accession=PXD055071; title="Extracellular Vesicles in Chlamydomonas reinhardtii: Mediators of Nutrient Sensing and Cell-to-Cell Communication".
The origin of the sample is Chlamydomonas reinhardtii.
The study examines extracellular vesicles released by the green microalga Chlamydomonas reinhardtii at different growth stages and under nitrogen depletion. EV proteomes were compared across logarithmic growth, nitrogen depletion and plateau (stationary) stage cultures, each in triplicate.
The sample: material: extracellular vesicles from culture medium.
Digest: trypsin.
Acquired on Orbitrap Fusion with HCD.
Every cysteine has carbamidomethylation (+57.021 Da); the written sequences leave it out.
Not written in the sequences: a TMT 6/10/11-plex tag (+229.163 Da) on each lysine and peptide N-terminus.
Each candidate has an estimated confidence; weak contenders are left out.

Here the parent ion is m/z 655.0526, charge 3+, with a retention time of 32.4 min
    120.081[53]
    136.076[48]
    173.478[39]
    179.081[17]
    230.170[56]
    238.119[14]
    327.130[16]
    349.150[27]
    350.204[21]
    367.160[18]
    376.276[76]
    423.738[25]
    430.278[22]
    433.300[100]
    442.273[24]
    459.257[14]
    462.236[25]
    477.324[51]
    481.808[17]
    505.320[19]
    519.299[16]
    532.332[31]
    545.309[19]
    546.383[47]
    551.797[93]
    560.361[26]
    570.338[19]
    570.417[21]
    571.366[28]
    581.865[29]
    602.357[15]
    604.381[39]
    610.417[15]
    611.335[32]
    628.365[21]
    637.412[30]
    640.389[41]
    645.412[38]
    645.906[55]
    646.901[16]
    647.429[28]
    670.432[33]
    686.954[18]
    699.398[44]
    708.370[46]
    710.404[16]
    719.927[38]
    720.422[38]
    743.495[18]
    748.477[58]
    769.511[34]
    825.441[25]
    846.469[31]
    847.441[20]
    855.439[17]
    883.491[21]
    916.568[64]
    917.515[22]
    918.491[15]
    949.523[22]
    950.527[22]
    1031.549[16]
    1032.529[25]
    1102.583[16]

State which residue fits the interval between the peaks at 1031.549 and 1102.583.
The distance between the peaks is 71.034, which fits the residue mass of alanine (A), 71.037.

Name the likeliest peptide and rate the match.
AQAQAFANALTTIGK
Match confidence: 99%

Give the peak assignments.
imm. F 120.08
cleaved tag 230.17
y1 376.28
y2 433.30
y3 546.38
b4-NH3 611.34
b4 628.37
y4 647.43
b5 699.40
y5 748.48
b6 846.47
b7 917.52
b8 1031.55
b9 1102.58

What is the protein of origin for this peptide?
Large ribosomal subunit protein bL9c (CHLRE_12g556050v5, A0A2K3D5T7), residues 99 to 113.